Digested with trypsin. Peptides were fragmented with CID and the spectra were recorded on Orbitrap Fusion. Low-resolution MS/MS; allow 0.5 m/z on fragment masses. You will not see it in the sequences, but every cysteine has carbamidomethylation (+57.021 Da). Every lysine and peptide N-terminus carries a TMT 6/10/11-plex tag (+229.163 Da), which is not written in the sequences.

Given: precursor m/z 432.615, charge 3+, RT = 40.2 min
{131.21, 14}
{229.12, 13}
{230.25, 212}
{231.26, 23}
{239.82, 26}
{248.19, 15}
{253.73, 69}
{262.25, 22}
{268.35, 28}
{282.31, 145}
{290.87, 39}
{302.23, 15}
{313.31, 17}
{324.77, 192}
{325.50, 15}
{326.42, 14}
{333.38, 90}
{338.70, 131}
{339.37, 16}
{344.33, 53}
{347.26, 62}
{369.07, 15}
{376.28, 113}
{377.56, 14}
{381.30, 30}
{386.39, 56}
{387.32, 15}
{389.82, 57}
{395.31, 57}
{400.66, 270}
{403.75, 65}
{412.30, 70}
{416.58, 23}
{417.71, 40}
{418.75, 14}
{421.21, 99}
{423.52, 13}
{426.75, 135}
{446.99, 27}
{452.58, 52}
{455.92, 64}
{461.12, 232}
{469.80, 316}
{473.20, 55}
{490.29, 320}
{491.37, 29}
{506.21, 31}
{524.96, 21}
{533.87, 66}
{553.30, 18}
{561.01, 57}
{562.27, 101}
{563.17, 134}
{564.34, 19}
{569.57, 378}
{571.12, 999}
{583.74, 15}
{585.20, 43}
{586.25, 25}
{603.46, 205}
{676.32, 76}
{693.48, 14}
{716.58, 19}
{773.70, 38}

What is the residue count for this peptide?
Peptide length = 7 residues.

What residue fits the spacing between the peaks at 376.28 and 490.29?
Measured gap 114.01 versus residue mass 114.04: a match to asparagine (N).

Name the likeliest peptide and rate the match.
RHGLLNK, very strong

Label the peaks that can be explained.
b_4-NH3++ or b_4-H2O++: 338.70
b_4++: 347.26
y_1: 376.28
b_1: 386.39
b_1 M+1: 387.32
b_5++: 403.75
p-H2O+++: 426.75
y_6++: 455.92
b_6++: 461.12
y_2: 490.29
y_2 M+1: 491.37
b_3-H2O: 562.27
y_3: 603.46
y_5: 773.70

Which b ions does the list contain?
b1, b4, b5 and b6.

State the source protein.
60S ribosomal protein L36 (PAPYR_3021, A0ABQ8UQQ6), residues 21 to 27.

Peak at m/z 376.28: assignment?
You are looking at y_1 at m/z 376.28, which corresponds to the last residue (K), charge 1+.